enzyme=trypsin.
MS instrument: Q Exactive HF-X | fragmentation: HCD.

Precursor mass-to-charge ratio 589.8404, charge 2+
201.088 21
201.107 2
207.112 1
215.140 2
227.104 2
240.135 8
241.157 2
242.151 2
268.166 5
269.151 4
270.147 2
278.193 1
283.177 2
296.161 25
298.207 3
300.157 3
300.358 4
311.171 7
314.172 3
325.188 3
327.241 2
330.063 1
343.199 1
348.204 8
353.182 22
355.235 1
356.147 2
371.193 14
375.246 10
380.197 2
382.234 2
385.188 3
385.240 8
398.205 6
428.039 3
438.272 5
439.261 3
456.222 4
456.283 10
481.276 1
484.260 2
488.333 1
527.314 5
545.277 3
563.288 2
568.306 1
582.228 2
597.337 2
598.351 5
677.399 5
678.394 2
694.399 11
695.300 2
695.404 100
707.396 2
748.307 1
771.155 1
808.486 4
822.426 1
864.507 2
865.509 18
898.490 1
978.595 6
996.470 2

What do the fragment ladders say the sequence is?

The precursor m/z of 589.8404 at charge 2+ translates to a neutral mass of 1177.666 Da.

y series, C-terminal end first, starting from the mass of water plus a proton (19.018):
y ion 298.207: +279.189 = an unassigned stretch
y ion 385.240: +87.033 = S
y ion 527.314: +142.074 = possibly A + A
y ion 598.351: +71.037 = A
y ion 695.404: +97.053 = P
y ion 808.486: +113.082 = L/I
y ion 865.509: +57.023 = G
y ion 978.595: +113.086 = L/I
From the last y ion up to MH+: 200.08 = possibly A + E

Here is the b series, read from the N-terminus and starting from a proton (1.007):
b2 201.088: +200.081 = possibly A + E
b3 314.172: +113.084 = L/I
b4 371.193: +57.021 = G

Reading, N- to C-terminus: <200.081>LGLPA<142.074>S<279.189> (unresolved stretches are given as masses). Any L could be I.

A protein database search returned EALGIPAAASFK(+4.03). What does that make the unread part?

The gap of 200.081 is EA, calculated 200.080.
The gap of 142.074 is AA, calculated 142.074.
The gap of 279.189 is FK(+4.03), calculated 279.188.
Whole peptide: calculated 1177.664 Da, measured 1177.666.

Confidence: almost certain, 99%
Labelled peaks: 201.088 b2, 240.135 int PAA, 242.151 int ALG, 268.166 int GIP, 296.161 b3-18, 298.207 y2, 311.171 int PAAA, 314.172 b3, 343.199 a4, 348.204 y7(2+), 353.182 b4-18, 355.235 int ALGI, 371.193 b4, 385.240 y3, 398.205 int PAAAS, 527.314 y5, 545.277 int PAAASF, 598.351 y6, 677.399 y7-18, 695.404 y7, 808.486 y8, 865.509 y9, 978.595 y10